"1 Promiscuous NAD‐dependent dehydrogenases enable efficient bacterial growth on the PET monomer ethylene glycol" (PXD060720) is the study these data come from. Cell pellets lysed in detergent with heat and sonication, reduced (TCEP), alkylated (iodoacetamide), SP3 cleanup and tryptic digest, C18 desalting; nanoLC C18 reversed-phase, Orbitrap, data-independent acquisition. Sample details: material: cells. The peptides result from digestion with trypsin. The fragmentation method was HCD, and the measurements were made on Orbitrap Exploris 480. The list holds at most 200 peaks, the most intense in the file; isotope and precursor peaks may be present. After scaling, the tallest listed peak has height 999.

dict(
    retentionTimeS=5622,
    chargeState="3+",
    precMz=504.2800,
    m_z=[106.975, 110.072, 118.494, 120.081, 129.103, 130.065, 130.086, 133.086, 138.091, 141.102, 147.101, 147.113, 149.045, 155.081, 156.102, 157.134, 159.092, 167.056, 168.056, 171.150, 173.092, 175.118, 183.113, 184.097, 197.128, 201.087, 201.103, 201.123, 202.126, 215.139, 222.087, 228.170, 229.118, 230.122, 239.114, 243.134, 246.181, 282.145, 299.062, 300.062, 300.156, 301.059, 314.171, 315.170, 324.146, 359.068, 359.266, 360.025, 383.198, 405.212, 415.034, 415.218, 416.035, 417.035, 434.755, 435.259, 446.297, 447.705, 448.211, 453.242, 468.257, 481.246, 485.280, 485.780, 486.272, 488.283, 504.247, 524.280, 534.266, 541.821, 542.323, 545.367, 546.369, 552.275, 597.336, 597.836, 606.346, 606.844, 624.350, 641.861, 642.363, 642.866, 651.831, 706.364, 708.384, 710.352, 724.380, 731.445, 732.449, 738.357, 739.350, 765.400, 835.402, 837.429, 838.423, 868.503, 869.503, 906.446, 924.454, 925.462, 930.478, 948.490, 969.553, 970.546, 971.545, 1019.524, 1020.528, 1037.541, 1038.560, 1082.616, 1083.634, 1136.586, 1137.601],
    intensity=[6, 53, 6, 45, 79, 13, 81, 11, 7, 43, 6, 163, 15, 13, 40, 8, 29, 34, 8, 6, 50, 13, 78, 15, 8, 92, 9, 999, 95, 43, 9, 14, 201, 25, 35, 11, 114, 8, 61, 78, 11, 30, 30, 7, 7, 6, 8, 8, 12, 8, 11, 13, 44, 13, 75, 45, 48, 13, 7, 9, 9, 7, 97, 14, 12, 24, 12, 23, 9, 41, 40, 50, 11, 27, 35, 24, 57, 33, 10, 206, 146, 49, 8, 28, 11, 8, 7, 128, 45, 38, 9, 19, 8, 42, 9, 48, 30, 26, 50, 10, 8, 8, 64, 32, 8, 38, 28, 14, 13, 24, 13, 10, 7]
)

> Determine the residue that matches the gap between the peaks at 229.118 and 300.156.
The residue matching the gap of 71.038 is alanine (A), residue mass 71.037.

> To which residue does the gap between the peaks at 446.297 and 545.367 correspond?
Measured gap 99.070 versus residue mass 99.068: a match to valine (V).

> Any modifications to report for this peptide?
None.

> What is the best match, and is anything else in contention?
DLAEITHWVSIVK (secure)

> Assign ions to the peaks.
y1: 147.113
y2: 246.181
y3: 359.266
y4: 446.297
y5: 545.367
y6: 731.445
y7: 868.503
y7²⁺: 434.755
y8: 969.553
y8²⁺: 485.280
y9²⁺: 541.821
y10²⁺: 606.346
y11²⁺: 641.861
b2: 229.118
b3: 300.156
y1-H2O: 129.103
y1-NH3: 130.086
y2-H2O: 228.170
y4-NH3²⁺: 215.139
y10-H2O²⁺: 597.336
b3-H2O: 282.145
a2: 201.123
AE-CO internal: 173.092
AE internal: 201.087
TH internal: 239.114
EI internal: 243.134
LAE internal: 314.171
HW internal: 324.146
AEIT internal: 415.218
WVSI internal: 486.272
Imm-H: 110.072
Imm-W: 159.092
a2 iso1: 202.126
b2 iso1: 230.122
y7²⁺ iso1: 435.259
y8²⁺ iso1: 485.780
y9²⁺ iso1: 542.323
y5 iso1: 546.369
y10-H2O²⁺ iso1: 597.836
y10²⁺ iso1: 606.844
y11²⁺ iso1: 642.363
y11²⁺ iso2: 642.866
y6 iso1: 732.449
y7 iso1: 869.503

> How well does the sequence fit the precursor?
Theory gives m/z 504.2803; the error is then -0.6 ppm.